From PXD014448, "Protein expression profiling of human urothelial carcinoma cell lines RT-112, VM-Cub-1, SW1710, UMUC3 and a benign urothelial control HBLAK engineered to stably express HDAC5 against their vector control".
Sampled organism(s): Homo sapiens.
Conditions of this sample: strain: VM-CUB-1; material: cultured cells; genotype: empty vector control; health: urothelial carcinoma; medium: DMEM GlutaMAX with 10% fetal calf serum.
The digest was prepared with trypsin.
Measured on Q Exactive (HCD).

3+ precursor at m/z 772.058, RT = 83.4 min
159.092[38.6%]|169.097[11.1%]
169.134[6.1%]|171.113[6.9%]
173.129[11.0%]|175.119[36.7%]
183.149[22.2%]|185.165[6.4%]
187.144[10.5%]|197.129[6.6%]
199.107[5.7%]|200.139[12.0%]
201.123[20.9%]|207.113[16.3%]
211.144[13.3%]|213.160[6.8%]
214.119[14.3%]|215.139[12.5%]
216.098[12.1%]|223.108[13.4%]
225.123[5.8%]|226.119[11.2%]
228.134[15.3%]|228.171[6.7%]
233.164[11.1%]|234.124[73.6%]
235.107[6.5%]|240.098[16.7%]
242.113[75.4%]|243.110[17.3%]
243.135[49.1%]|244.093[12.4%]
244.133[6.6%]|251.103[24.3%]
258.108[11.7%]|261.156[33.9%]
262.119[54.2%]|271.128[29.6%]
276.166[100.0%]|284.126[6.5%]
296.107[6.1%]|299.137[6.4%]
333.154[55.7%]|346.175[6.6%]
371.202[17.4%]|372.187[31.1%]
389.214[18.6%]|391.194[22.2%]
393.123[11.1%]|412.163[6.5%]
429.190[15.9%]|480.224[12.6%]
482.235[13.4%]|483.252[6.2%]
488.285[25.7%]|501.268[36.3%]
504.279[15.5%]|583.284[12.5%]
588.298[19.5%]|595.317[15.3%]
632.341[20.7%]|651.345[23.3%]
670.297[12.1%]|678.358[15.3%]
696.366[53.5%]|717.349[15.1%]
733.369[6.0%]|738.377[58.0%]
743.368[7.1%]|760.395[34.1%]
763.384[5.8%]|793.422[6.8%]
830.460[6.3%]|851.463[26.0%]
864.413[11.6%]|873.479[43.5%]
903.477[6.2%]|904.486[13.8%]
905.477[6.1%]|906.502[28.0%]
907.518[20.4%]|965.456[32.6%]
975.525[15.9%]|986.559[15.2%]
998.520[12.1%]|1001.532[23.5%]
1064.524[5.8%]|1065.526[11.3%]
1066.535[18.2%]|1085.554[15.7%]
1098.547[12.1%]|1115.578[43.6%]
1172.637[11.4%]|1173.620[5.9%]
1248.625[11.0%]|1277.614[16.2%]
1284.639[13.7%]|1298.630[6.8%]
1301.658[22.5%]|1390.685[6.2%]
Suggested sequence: LSGSHLTPLC(cam)YSFISYVQNK (very strong, 99%)
Modifications: carbamidomethylation on C10; Elemental formula: C105H160N26O31S; Monoisotopic mass: 2313.1464 Da; Matched intensity: 25%; Source protein: Fanconi anemia group I protein (FANCI, Q9NVI1); Location: 1200-1219; Species: Homo sapiens; Measured neutral mass: 2313.152 Da; Stretches of unproven order: L1-S2, G3-H5, N19-K20
Identified fragments:
- y6, 738.377
- b7, 696.366
- y2, 261.156
- y3-17, 372.187
- b9, 906.502
- y7, 851.463
- y4, 488.285
- y5, 651.345
- YVQ internal, 391.194
- b2, 201.123
- y3, 389.214
- b10, 1066.535
- y3-18, 371.202
- y9, 1085.554
- b7-18, 678.358
- b6, 595.317
- b5, 482.235
- y8, 998.520
- y10, 1248.625
- a2, 173.129
- b8, 793.422
- b12-18, 1298.630